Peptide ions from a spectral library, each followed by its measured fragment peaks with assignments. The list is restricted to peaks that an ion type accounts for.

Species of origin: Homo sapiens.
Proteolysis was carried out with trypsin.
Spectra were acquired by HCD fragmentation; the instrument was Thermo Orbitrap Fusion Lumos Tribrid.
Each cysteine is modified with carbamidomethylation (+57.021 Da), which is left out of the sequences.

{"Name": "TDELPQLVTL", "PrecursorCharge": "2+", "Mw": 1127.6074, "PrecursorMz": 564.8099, "MZ": [84.045, 86.096, 217.081, 233.149, 339.204, 346.123, 459.210, 684.320], "rel_int": [24, 100, 23, 44, 29, 27, 15, 16], "ion": ["E-H2O immonium", "L/I immonium", "b2", "y2", "int(LPQ)", "b3", "b4", "b6"]}
Estimated probability: 0.99

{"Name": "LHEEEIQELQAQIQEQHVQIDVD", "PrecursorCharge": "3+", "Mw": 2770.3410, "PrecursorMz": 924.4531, "MZ": [110.071, 200.103, 209.139, 214.155, 215.102, 223.155, 229.118, 233.113, 237.134, 242.150, 249.098, 251.150, 258.108, 266.124, 267.109, 313.186, 353.182, 362.184, 365.193, 371.192, 380.193, 386.167, 388.135, 395.167, 440.213, 481.240, 494.237, 499.251, 504.736, 509.236, 523.227, 525.194, 561.276, 610.285, 620.269, 638.278, 660.825, 723.365, 751.362, 825.409, 845.426, 879.420, 980.469, 990.452, 1008.461, 1121.545, 1249.600, 1320.640, 1448.699], "rel_int": [29, 17, 6, 6, 23, 11, 10, 22, 11, 28, 8, 55, 20, 6, 8, 6, 13, 6, 14, 15, 36, 7, 6, 11, 12, 8, 8, 8, 24, 24, 9, 13, 7, 12, 11, 86, 9, 15, 81, 6, 6, 56, 9, 8, 100, 40, 18, 13, 8], "ion": ["H immonium", "int(QA)", "int(HV-CO)", "int(IQ-CO)", "y2-H2O", "a2", "int(ID)", "y2", "int(HV)", "int(IQ)", "int(HE-H2O)", "b2", "int(QE)", "int(QH)", "int(HE)", "int(LQA)", "int(EIQ-H2O)", "b3-H2O", "int(QHV)", "int(EIQ)", "b3", "int(QEQ)", "int(EEE)", "int(EQH)", "b7(2+)", "a4", "int(EQHV)", "int(QELQ)", "b8(2+)", "b4", "int(QEQH)", "int(HEEE)", "b9(2+)", "a5", "b5-H2O", "b5", "b11(2+)", "a6", "b6", "y7", "b14(2+)", "b7", "a8", "b8-H2O", "b8", "b9", "b10", "b11", "b12"]}
Estimated probability: 0.99